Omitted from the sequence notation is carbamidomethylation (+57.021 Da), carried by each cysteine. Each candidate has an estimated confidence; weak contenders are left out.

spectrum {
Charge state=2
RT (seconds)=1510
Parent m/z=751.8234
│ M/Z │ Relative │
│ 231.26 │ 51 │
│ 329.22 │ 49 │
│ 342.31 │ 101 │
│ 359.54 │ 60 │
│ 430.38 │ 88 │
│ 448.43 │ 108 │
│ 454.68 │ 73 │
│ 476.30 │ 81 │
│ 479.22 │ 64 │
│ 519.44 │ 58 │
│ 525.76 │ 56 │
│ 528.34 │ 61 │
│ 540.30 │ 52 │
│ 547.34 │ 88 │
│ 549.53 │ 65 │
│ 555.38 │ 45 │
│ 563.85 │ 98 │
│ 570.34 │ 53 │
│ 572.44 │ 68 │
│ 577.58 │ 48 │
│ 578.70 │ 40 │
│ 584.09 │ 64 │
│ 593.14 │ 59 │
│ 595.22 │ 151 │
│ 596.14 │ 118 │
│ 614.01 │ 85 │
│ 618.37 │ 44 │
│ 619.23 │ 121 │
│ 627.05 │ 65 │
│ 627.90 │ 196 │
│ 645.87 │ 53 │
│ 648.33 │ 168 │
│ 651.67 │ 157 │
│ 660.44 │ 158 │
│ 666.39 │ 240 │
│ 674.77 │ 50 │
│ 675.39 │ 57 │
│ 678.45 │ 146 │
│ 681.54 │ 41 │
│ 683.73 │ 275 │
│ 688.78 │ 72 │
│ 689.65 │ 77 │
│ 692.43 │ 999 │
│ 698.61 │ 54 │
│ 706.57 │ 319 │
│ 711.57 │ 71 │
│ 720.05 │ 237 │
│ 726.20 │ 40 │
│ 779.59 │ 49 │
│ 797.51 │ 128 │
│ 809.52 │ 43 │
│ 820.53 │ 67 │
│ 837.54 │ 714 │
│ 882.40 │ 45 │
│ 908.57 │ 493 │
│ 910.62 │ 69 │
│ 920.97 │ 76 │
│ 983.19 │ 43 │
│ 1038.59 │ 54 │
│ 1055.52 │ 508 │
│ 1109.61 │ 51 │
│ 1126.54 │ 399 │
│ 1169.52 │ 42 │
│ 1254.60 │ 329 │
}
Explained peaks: 231.26 y2-H2O, 430.38 y4-H2O, 448.43 y4, 479.22 b5, 563.85 b11^2, 595.22 y5, 627.90 b12^2, 648.33 y6-H2O, 666.39 y6, 678.45 a7, 692.43 b13^2, 706.57 b7, 797.51 y7, 809.52 a8, 820.53 b8-NH3, 837.54 b8, 908.57 b9, 910.62 y8, 1038.59 b10-NH3, 1055.52 b10, 1109.61 b11-NH3, 1126.54 b11, 1254.60 b12
Rank 1: GVAHNNLMAM(+15.99)AQET (0.99)
Modified residues: oxidation on M10
Formula: C60H99N19O22S2
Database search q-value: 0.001
Observed mass: 1501.632 Da
Termini: one end was not made by the enzyme
Order not fixed by the main ion series: G1-N5

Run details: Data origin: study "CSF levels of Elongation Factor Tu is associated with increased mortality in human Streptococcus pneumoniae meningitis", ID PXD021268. Sample: Homo sapiens. Sample conditions: material: cerebrospinal fluid; clinical group: pneumococcal meningitis; time: hospital admission, before antibiotics. enzyme=trypsin. Mass spectrometer LTQ Orbitrap, fragmentation CID. Fragment m/z values are accurate only to about 0.5.